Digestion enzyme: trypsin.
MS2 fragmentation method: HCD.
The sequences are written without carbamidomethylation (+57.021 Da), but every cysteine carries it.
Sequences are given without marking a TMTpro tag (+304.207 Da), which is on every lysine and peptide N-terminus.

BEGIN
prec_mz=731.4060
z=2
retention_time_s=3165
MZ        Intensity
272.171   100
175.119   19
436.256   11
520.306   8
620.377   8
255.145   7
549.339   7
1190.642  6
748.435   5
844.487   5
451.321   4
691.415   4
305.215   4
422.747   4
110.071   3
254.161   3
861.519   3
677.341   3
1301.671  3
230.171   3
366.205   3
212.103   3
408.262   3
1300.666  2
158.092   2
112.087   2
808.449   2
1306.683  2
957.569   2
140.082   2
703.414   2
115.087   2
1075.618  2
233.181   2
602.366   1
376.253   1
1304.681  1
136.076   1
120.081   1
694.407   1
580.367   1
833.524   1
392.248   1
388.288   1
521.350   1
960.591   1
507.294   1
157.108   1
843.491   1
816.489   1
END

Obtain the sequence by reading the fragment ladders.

At charge 2+, a precursor m/z of 731.4060 gives a neutral mass of 1460.797 Da.

b series | from N-terminus | start H+ (1.007):
b1 436.256: +435.249 = M with the terminal +304.21
b2 549.339: +113.083 = L/I
b3 620.377: +71.038 = A
b4 691.415: +71.038 = A
b5 748.435: +57.020 = G
b6 861.519: +113.084 = L/I
b7 960.591: +99.072 = V
b8 1075.618: +115.027 = D
b9 1190.642: +115.024 = D
What remains between the final b ion and the whole peptide (MH+, less water)? 253.15 = a gap that fits P + R (order open)

The steps fix MLAAGLVDD[253.15], where a mass stands for residues that they leave open. Leu and Ile weigh the same, so both are written L.

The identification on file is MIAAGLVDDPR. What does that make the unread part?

Gap 253.15 -> PR (253.154)
The whole peptide comes to 1460.798 Da, against 1460.797 measured.

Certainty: 0.99
Peak identities: {"112.087": "Imm-R-NH3", "157.108": "y1-H2O", "158.092": "y1-NH3", "175.119": "y1", "254.161": "y2-H2O", "255.145": "y2-NH3", "272.171": "y2", "305.215": "whole tag", "408.262": "a1", "436.256": "b1", "521.350": "a2", "549.339": "b2", "602.366": "b3-H2O", "620.377": "b3", "691.415": "b4", "748.435": "b5", "833.524": "a6", "861.519": "b6", "960.591": "b7", "1075.618": "b8", "1190.642": "b9"}